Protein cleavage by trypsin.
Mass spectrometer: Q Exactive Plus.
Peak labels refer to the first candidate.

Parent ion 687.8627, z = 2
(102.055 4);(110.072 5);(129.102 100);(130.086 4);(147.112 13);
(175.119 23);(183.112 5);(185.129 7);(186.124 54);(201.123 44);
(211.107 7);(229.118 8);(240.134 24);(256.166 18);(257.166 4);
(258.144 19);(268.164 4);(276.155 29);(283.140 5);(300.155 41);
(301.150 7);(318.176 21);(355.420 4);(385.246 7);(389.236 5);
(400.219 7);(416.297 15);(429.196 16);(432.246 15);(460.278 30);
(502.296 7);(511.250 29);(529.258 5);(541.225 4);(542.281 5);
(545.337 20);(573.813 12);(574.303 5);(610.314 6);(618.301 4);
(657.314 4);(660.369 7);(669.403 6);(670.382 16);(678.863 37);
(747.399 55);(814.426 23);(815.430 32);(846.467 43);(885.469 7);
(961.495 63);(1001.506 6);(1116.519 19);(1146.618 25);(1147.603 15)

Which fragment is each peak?
175.119 (y1 +R) | 416.297 (y3 +KL) | 545.337 (y4 +E) | 660.369 (y5 +D) | 747.399 (y6 +S) | 846.467 (y7 +V) | 961.495 (y8 +D) | 1146.618 (y10 +GK) | 573.813 (y10(2+)) | 229.118 (b2 +EV) | 529.258 (b5 +GKD) | 211.107 (b2-H2O) | 511.250 (b5-H2O) | 610.314 (b6-H2O) | 102.055 (a1) | 201.123 (a2) | 258.144 (a3) | 678.863 (prec-H2O(2+)) | 186.124 (int(GK)) | 301.150 (int(GKD)) | 400.219 (int(VGKD))

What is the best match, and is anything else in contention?
EVGKDVSDEKLR
Chance of being right: 0.99

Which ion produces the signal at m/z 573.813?
The ion y10(2+) gives the peak at m/z 573.813; it corresponds to the last 10 residues (GKDVSDEKLR), charge 2+.

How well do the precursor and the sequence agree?
A theoretical m/z of 687.8648 puts the error at -3.1 ppm.

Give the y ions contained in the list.
y1, y3, y4, y5, y6, y7, y8 and y10.